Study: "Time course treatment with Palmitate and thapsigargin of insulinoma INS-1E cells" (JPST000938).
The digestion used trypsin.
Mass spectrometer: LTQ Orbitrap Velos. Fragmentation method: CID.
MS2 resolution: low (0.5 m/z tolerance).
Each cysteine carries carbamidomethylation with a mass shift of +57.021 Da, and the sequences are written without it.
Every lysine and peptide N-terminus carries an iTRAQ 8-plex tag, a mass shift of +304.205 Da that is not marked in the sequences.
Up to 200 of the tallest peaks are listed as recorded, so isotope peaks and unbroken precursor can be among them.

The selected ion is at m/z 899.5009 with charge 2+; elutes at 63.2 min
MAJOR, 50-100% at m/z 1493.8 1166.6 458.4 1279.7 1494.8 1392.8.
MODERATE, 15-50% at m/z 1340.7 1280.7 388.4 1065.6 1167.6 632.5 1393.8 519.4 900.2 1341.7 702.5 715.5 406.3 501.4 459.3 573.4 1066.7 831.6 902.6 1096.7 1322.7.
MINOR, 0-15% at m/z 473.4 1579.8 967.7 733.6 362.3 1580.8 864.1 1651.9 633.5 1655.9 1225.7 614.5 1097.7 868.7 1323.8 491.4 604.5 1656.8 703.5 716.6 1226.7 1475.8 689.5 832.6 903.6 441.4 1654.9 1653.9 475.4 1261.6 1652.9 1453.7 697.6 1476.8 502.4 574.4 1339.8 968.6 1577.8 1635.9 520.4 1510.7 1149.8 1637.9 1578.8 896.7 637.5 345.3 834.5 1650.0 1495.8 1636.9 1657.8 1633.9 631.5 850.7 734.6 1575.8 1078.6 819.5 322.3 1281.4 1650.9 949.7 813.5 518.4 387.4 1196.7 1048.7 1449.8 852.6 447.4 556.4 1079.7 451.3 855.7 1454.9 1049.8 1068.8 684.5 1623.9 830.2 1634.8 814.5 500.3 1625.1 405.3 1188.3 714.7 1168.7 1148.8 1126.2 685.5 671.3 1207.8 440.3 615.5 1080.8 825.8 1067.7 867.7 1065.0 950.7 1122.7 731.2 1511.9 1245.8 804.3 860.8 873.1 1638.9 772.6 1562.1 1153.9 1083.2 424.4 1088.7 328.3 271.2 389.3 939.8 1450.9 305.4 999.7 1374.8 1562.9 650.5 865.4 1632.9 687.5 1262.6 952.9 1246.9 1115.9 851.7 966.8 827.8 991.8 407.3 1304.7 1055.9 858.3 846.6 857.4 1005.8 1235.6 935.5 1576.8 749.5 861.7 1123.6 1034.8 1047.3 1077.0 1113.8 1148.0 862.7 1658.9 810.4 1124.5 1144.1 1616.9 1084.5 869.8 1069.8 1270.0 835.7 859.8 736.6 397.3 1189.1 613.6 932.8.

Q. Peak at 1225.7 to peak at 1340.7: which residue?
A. A difference of 115.0 is observed; it matches aspartate (D), residue mass 115.0.

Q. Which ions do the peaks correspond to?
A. 345.3 -> y(3) +GLR, 458.4 -> y(4) +L, 573.4 -> y(5) +D, 702.5 -> y(6) +E, 831.6 -> y(7) +E, 902.6 -> y(8) +A, 1065.6 -> y(9) +Y, 1166.6 -> y(10) +T, 1279.7 -> y(11) +L, 1392.8 -> y(12) +I, 406.3 -> b(1) +T, 519.4 -> b(2) +I, 632.5 -> b(3) +L, 733.6 -> b(4) +T, 896.7 -> b(5) +Y, 967.7 -> b(6) +A, 1096.7 -> b(7) +E, 1225.7 -> b(8) +E, 1340.7 -> b(9) +D, 1623.9 -> b(12) +LGL, 441.4 -> y(4)-NH3, 556.4 -> y(5)-NH3, 684.5 -> y(6)-H2O, 813.5 -> y(7)-H2O, 501.4 -> b(2)-H2O, 614.5 -> b(3)-H2O, 715.5 -> b(4)-H2O, 1078.6 -> b(7)-H2O, 1207.8 -> b(8)-H2O, 1322.7 -> b(9)-H2O, 491.4 -> a(2), 604.5 -> a(3), 407.3 -> b(1)+i, 459.3 -> y(4)+i, 502.4 -> b(2)-H2O+i, 520.4 -> b(2)+i, 574.4 -> y(5)+i, 633.5 -> b(3)+i, 703.5 -> y(6)+i, 716.6 -> b(4)-H2O+i, 734.6 -> b(4)+i, 832.6 -> y(7)+i, 903.6 -> y(8)+i, 968.6 -> b(6)+i, 1066.7 -> y(9)+i, 1079.7 -> b(7)-H2O+i, 1097.7 -> b(7)+i, 1167.6 -> y(10)+i, 1226.7 -> b(8)+i, 1280.7 -> y(11)+i, 1323.8 -> b(9)-H2O+i, 1341.7 -> b(9)+i, 1393.8 -> y(12)+i

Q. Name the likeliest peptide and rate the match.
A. TILTYAEEDLGLR
Match confidence: almost certain, 99%

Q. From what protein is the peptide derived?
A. Dedicator of cytokinesis 6 (Dock6, A0A8I6ANH8, Rattus norvegicus), residues 1601 to 1613.

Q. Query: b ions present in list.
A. b1, b2, b3, b4, b5, b6, b7, b8, b9 and b12.

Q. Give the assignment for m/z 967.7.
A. At m/z 967.7 the ion is b(6), which denotes the first 6 residues (TILTYA), charge 1+.